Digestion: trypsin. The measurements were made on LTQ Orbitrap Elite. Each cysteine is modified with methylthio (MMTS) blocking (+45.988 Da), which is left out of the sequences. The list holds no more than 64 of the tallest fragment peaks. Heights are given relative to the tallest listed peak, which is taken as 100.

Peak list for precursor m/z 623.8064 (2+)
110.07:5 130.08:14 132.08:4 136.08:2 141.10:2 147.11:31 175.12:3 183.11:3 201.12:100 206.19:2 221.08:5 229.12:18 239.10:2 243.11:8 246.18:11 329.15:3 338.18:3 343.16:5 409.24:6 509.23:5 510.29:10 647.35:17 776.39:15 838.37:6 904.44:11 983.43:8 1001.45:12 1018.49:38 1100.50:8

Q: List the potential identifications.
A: DINQEHTYVK 0.99

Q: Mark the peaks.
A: 147.11 [y1]; 246.18 [y2]; 409.24 [y3]; 510.29 [y4]; 647.35 [y5]; 776.39 [y6]; 904.44 [y7]; 1018.49 [y8]; 229.12 [b2]; 343.16 [b3]; 838.37 [b7]; 1100.50 [b9]; 130.08 [y1-NH3]; 1001.45 [y8-NH3]; 983.43 [b8-H2O]; 201.12 [a2]; 243.11 [internal-NQ]; 110.07 [imm H]; 136.08 [imm Y]

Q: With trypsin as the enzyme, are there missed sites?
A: Count: 0.